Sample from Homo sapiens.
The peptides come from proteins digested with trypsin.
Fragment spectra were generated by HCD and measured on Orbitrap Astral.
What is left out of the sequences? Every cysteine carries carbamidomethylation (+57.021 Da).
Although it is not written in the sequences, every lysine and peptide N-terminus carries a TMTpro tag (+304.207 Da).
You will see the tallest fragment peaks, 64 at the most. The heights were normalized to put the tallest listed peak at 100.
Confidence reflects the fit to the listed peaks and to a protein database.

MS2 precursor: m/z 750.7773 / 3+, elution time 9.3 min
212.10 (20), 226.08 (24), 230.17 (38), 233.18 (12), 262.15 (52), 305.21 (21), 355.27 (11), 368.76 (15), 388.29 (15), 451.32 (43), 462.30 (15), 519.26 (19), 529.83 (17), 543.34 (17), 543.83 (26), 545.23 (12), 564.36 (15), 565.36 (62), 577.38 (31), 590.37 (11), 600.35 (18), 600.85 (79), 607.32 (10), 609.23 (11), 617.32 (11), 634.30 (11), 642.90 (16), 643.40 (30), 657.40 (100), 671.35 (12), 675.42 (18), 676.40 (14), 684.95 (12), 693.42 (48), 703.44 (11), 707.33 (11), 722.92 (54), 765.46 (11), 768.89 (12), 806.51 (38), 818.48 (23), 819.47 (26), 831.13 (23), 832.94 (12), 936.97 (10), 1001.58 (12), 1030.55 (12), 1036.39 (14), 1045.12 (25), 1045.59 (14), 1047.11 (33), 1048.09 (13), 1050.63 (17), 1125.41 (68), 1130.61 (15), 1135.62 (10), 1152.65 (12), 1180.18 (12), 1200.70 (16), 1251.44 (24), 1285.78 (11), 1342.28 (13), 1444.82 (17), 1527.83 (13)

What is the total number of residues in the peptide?
The peptide is 10 residues long.

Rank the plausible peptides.
KWYNLMIQNK (0.99)

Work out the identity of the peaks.
305.21: intact tag
451.32: y1
462.30: b2++
543.83: b3++
565.36: y2
600.85: b4++
657.40: b5++
676.40: y3-NH3
693.42: y3
722.92: b6++
806.51: y4
1050.63: y6
1200.70: b4
1444.82: b6

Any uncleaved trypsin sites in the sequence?
1, namely after K1.

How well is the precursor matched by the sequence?
Theory gives m/z 750.7798; the error is then -3.3 ppm.